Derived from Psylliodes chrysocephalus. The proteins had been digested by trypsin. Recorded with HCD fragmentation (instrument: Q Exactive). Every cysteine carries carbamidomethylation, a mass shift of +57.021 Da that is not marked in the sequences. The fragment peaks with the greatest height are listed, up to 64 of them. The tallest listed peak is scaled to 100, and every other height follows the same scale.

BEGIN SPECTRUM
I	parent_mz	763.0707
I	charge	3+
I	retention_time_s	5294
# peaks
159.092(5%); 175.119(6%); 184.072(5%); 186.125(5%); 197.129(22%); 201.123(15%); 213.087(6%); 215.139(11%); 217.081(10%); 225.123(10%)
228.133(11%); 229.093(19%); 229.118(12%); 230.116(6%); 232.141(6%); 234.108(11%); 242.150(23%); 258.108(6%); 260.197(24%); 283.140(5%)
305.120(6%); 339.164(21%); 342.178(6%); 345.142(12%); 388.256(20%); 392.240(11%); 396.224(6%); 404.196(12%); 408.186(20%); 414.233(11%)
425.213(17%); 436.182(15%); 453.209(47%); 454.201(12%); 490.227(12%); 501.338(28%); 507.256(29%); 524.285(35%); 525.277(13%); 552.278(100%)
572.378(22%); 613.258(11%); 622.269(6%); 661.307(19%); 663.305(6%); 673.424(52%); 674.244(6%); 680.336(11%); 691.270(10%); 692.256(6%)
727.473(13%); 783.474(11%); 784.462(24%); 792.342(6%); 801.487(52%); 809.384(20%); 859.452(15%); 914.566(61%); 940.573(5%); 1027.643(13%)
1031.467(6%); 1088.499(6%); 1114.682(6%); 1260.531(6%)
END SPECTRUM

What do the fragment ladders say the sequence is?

The precursor at m/z 763.0707, charge 3+, has a neutral mass of 2286.190 Da.

y series, read from the C-terminus, beginning at water plus a proton (19.018):
y2 260.197: +241.179 = a gap consistent with K + L/I
y3 388.256: +128.059 = Q
y4 501.338: +113.082 = L/I
y5 572.378: +71.040 = A
y6 673.424: +101.046 = T
y7 801.487: +128.063 = Q
y8 914.566: +113.079 = L/I
y9 1027.643: +113.077 = L/I
y10 1114.682: +87.039 = S
MH+ - last y ion: 1172.52 = a gap that this step does not resolve

b-ion series, N-terminus onward, starting at 1.007 (a proton):
b 225.123: +224.116 = a gap that this step does not resolve
b 339.164: +114.041 = N
b 453.209: +114.045 = N
b 552.278: +99.069 = V
b 680.336: +128.058 = Q
b 809.384: +129.048 = E

From b 809.384, y 1114.682 and the neutral mass: 364.14 = a gap that this step does not resolve

The steps fix [224.116]NNVQE[364.14]SLLQTALQ[241.179], where a mass stands for residues that they leave open. Read L as L or I.

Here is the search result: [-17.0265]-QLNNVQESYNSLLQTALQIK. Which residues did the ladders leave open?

224.116 Da is [-17.0265]-QL, whose residues add up to 224.116.
364.14 Da is SYN, whose residues add up to 364.138.
241.179 Da is IK, whose residues add up to 241.179.
Whole peptide: calculated 2286.186 Da, measured 2286.190.

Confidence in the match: very strong, 99%
Peak labels: a(2) (197.129) | internal SL (201.123) | internal ES (217.081) | b(2) (225.123) | internal LN (228.133) | internal NN (229.093) | internal QT (230.116) | internal LQ (242.150) | internal QE (258.108) | y(2) (260.197) | b(3) (339.164) | internal LNN (342.178) | internal QES (345.142) | y(3) (388.256) | y(7)-H2O++ (392.240) | internal LQTA (414.233) | a(4) (425.213) | b(4)-NH3 (436.182) | b(4) (453.209) | y(4) (501.338) | a(5) (524.285) | b(5) (552.278) | y(5) (572.378) | b(6)-NH3 (663.305) | y(6) (673.424) | b(6) (680.336) | y(7)-H2O (783.474) | y(7)-NH3 (784.462) | y(7) (801.487) | b(7) (809.384) | y(15)-H2O++ (859.452) | y(8) (914.566) | y(9) (1027.643) | y(10) (1114.682)